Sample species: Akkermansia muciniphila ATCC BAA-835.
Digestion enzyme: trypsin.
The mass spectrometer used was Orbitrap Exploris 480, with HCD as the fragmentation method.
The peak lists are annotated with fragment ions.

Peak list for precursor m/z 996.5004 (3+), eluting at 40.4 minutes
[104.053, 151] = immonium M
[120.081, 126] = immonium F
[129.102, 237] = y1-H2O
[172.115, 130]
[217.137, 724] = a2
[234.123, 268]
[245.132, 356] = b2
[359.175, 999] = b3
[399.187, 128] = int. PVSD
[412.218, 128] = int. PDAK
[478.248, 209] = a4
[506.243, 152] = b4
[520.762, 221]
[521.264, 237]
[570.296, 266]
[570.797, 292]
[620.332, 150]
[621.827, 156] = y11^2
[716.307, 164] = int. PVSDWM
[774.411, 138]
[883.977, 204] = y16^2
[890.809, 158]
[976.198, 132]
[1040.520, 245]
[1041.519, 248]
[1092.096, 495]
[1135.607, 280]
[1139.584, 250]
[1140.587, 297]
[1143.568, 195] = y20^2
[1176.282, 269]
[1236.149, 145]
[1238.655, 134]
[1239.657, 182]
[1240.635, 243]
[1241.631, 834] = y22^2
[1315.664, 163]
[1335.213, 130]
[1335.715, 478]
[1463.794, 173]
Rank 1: MINFPVSDWMPDAKIPSGPIQDKWSK
Assignment confidence: 0.60